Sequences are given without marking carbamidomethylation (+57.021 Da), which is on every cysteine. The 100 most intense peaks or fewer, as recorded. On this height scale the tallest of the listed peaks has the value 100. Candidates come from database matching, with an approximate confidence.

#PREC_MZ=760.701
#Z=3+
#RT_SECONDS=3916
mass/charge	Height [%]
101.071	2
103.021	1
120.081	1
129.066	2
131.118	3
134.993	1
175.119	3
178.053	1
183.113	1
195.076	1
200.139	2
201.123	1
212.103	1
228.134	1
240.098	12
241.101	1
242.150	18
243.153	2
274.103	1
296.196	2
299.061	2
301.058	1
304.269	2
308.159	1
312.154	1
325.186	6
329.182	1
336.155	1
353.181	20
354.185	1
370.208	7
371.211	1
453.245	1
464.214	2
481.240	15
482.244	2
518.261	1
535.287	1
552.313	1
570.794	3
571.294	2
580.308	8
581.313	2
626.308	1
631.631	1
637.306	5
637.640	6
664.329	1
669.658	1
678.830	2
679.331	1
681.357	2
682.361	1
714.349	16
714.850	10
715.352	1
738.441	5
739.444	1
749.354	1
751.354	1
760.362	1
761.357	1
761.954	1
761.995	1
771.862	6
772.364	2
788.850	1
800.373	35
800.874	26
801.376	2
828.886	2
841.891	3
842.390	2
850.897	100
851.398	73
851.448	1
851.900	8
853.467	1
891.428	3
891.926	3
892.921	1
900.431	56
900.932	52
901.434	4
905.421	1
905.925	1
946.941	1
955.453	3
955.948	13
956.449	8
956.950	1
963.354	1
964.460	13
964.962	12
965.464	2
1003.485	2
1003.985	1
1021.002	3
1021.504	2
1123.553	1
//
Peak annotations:
101.071	immonium Q
120.081	immonium F
175.119	y1+
183.113	internal VT-H2O
200.139	internal QV-CO
201.123	internal VT
212.103	a2+
228.134	internal QV
240.098	b2+
241.101	b2+ M+1
242.150	internal QL
243.153	internal QL M+1
274.103	internal TGD
325.186	a3+
329.182	internal QVT
336.155	b3-NH3+
353.181	b3+
354.185	b3+ M+1
370.208	internal QLQ
371.211	internal QLQ M+1
453.245	a4+
464.214	b4-NH3+
481.240	b4+
482.244	b4+ M+1
552.313	a5+
570.794	y9++
571.294	y9++ M+1
580.308	b5+
581.313	b5+ M+1
626.308	y10-H2O++
664.329	b6-NH3+
678.830	y11++
679.331	y11++ M+1
681.357	b6+
682.361	b6+ M+1
714.349	y12++
714.850	y12++ M+1
715.352	y12++ M+2
738.441	y5+
739.444	y5+ M+1
771.862	y13++
772.364	y13++ M+1
800.373	y14++
800.874	y14++ M+1
801.376	y14++ M+2
841.891	y15-H2O++
842.390	y15-H2O++ M+1
850.897	y15++
851.398	y15++ M+1
851.900	y15++ M+2
853.467	y6+
891.428	y16-H2O++
891.926	y16-H2O++ M+1
900.431	y16++
900.932	y16++ M+1
901.434	y16++ M+2
955.453	y17-H2O++
955.948	y17-NH3++
956.449	y17-NH3++ M+1
956.950	y17-NH3++ M+2
964.460	y17++
964.962	y17++ M+1
965.464	y17++ M+2
1021.002	y18++
1021.504	y18++ M+1
1123.553	y9-NH3+
Match: [Gln->pyro-Glu]-QQLQVTGDASESAEDIFFRR
Assignment confidence: 99%
Not ruled out: none in contention
Modified residues: cyclisation to pyroglutamate on the N-terminus; Formula: C98H150N28O35; Theoretical neutral mass: 2279.0818 Da; Explained intensity: 93%; Neutral mass: 2279.081 Da; Residues whose order the peaks leave open: Q1-Q2, S10-E11, S12-E14, I16-R19

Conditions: Sampled organism(s): Homo sapiens. Conditions of this sample: strain: U2OS; material: cells; extract: SUMO-modified peptides enriched; method: Q Exactive HF, fractionated; fraction: fraction 3. Cleaved with trypsin. How were the ions fragmented? By HCD.